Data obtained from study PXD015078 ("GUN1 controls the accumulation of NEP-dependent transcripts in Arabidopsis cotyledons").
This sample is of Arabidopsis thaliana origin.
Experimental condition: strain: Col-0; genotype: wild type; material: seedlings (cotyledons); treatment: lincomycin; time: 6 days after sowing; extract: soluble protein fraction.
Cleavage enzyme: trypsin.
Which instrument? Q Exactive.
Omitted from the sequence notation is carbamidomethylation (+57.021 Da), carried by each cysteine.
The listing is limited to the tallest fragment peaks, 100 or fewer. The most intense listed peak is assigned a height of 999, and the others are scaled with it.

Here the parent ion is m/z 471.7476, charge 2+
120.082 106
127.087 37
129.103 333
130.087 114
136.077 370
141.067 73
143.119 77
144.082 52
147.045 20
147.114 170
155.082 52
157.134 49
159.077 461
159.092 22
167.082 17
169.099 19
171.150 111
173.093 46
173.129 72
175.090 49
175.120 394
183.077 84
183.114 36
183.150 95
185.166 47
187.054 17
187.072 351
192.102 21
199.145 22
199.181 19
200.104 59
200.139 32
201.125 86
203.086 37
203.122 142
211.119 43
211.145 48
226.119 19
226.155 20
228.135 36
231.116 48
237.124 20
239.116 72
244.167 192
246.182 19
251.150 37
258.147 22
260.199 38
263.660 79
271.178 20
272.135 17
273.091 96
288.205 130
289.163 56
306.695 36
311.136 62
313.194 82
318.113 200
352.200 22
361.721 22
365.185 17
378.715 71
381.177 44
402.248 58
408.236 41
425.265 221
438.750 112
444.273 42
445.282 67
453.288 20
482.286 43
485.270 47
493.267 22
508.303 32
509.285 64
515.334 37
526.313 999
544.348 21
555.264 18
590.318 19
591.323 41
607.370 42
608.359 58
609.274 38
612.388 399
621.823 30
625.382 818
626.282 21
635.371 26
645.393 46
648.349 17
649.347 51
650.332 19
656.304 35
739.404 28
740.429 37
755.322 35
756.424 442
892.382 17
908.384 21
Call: DAMVTHLR
Estimated probability: 0.99
Calculated mass: 941.4753 Da; Precursor error: +5.7 ppm; Share of listed intensity explained: 55%; Bonds covered: 6 of 7; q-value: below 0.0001; Order not fixed by the main ion series: D1-A2
Peak labels:
- 526.313: y4
- 625.382: y5
- 159.077: a2
- 756.424: y6
- 175.120: y1
- 187.072: b2
- 425.265: y3
- 318.113: b3
- 203.122: int. MV-CO
- 288.205: y2
- 201.125: int. VT
- 313.194: y5++
- 263.660: y4++
- 173.129: int. VT-CO
- 239.116: int. TH
- 378.715: y6++
- 509.285: y4-NH3
- 608.359: y5-NH3
- 175.090: int. AM-CO
- 231.116: int. MV
- 211.119: int. TH-CO
- 607.370: y5-H2O
- 408.236: y3-NH3
- 203.086: int. AM
- 251.150: int. HL
- 183.114: int. VT-H2O
- 508.303: y4-H2O
- 352.200: int. THL
- 271.178: y2-NH3